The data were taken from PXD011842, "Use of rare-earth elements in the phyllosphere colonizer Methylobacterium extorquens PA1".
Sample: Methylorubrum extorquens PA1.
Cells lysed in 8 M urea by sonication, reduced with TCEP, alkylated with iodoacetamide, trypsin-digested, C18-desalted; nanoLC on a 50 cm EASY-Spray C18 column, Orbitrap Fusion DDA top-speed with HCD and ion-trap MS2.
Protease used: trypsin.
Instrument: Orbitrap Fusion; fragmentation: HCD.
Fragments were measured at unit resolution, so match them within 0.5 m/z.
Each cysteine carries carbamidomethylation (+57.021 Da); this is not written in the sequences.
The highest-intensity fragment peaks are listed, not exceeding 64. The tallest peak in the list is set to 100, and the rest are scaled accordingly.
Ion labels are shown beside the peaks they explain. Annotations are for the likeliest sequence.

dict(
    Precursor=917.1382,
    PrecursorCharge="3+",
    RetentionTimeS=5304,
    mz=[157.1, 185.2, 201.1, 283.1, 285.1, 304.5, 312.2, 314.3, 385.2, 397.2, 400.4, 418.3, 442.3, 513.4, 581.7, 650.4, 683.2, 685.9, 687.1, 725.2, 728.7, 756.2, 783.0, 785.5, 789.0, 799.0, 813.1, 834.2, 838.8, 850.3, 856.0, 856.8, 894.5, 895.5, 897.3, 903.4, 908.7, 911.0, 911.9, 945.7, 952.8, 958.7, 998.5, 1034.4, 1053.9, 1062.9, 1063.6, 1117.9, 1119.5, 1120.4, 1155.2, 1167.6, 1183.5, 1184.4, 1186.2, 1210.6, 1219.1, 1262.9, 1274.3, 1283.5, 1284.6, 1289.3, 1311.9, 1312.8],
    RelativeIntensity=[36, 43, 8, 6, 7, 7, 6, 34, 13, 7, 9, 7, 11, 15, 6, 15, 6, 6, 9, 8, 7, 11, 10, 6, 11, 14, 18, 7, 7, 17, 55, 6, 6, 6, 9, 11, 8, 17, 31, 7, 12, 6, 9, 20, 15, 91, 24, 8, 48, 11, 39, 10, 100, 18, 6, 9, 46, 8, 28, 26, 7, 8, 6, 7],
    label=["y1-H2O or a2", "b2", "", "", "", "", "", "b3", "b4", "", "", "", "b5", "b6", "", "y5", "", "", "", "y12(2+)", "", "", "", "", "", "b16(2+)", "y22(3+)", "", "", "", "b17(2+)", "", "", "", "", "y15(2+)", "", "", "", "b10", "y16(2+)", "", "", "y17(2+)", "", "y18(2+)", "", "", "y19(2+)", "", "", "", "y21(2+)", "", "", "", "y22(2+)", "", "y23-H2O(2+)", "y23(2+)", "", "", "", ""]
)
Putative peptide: ALEAGALGYVLKDHASNELFQAFER (confidence 99%)
Elemental formula: C124H189N33O38; Calculated mass: 2748.3871 Da; Matched intensity: 60%; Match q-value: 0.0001